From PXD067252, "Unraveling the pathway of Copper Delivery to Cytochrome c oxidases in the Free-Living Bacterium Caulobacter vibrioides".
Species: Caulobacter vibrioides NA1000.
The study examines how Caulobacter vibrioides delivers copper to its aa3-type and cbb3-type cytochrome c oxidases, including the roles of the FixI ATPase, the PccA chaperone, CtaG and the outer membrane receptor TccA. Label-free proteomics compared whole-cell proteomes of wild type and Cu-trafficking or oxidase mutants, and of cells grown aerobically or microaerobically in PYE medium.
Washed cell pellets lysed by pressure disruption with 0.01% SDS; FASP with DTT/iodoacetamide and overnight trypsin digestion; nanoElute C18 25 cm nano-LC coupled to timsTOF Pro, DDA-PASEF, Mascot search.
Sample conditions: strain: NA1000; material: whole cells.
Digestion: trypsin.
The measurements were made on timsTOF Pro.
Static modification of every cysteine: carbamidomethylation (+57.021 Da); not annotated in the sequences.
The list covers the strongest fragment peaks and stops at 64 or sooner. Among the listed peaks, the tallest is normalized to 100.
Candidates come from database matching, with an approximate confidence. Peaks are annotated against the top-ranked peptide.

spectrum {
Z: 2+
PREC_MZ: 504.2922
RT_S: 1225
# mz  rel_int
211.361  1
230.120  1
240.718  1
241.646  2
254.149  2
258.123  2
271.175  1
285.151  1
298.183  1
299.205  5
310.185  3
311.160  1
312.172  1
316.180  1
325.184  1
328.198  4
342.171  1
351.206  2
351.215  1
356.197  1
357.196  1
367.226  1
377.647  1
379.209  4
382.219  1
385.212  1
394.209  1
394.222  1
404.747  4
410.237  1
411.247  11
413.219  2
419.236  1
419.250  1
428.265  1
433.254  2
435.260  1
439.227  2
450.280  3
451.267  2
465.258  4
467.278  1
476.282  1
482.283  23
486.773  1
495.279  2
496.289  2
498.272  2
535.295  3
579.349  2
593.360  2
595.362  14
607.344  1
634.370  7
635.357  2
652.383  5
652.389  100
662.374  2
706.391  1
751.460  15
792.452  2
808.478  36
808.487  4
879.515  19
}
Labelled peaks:
411.247 → y3 +HVR
482.283 → y4 +A
595.362 → y5 +L
298.183 → y5²⁺
652.389 → y6 +G
751.460 → y7 +V
808.478 → y8 +G
404.747 → y8²⁺
879.515 → y9 +A
356.197 → b5
413.219 → b6 +G
394.222 → y3-NH3
465.258 → y4-NH3
635.357 → y6-NH3
328.198 → a5
495.279 → precursor-H2O²⁺
379.209 → internal-GLAH
Leading candidate: GAAGVGLAHVR
Certainty: 99%
Modified residues: none
Molecular formula: C43H74N16O12
Bond coverage: 7 of 10
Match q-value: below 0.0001
Protein match: histidine kinase (CCNA_03436, A0A0H3CBK8)
Observed mass: 1006.570 Da
Residues whose order the peaks leave open: G1-A2, H9-R11